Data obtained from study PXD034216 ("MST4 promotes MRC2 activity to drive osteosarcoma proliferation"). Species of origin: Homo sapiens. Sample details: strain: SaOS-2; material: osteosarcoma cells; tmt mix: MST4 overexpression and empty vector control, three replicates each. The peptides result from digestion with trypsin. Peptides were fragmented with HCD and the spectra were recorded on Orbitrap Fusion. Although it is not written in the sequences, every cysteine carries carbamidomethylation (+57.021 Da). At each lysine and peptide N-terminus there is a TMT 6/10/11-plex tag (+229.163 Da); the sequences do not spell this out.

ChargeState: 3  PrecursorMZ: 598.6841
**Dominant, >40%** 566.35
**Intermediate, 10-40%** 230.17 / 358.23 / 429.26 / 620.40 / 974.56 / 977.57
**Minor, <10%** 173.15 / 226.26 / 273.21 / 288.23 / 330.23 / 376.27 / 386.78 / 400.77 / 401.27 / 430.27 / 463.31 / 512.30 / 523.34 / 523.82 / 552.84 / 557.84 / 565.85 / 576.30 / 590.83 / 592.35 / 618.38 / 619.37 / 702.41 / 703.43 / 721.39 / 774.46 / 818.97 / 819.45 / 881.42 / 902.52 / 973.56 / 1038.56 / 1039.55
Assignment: KNVICEESK, very likely, 90%
PTMs: only the fixed ones | Elemental formula: C69[13C]12H139N16[15N]3O23S | Calculated mass: 1793.0326 Da | Bond coverage: 6 of 8 | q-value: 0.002 | Protein's organism: Homo sapiens | Precursor neutral mass: 1793.030 Da | Order taken from the database: K1-V3
Fragment matches:
tag ion: 230.17
y1: 376.27
b3^2+: 400.77
y2: 463.31
y3: 592.35
y4: 721.39
y5: 881.42